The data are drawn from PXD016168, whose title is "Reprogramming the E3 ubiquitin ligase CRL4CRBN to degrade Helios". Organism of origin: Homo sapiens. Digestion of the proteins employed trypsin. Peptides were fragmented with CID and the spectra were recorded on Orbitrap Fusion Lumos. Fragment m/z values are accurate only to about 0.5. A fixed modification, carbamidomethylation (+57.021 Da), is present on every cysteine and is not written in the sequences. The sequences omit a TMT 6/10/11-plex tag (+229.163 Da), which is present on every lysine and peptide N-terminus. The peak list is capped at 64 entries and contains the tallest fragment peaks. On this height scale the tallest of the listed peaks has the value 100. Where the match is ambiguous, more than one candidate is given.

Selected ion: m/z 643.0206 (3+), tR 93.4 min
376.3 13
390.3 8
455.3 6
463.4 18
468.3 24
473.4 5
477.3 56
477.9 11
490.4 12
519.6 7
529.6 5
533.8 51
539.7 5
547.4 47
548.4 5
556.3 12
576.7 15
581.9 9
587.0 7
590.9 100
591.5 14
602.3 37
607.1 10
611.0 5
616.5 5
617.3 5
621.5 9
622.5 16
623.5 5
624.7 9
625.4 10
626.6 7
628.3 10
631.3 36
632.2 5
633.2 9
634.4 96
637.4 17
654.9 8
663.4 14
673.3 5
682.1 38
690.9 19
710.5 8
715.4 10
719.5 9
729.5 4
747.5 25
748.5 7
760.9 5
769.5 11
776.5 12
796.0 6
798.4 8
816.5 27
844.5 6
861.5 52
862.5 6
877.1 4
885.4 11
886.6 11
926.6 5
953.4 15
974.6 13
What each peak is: 376.3: y1 | 490.4: y2 | 547.4: y3 | 634.4: y4 | 747.5: y5 | 861.5: y6 | 974.6: y7 | 556.3: y8(2+) | 607.1: y9(2+) | 663.4: y10(2+) | 769.5: y12(2+) | 390.3: b1 | 602.3: b3 | 715.4: b4 | 816.5: b5 | 953.4: b6 | 477.3: b6(2+) | 533.8: b7(2+) | 590.9: b8(2+) | 690.9: b10(2+) | 719.5: b11(2+) | 776.5: b12(2+) | 473.4: y2-NH3 | 616.5: y4-H2O | 729.5: y5-H2O | 844.5: y6-NH3 | 798.4: b5-H2O | 468.3: b6-H2O(2+) | 581.9: b8-H2O(2+) | 682.1: b10-H2O(2+) | 710.5: b11-H2O(2+) | 637.4: parent-H2O(3+) | 548.4: y3 isotope | 748.5: y5 isotope | 862.5: y6 isotope
Call: CPN(deam)LTHLNLSGNK
Confidence: 0.98
Elemental formula: C77[13C]8H141N21[15N]2O25S; Calculated monoisotopic mass: 1926.0399 Da; Precursor mass error: +0.0 ppm; Explained intensity: 75%; Bond coverage: 11 of 12; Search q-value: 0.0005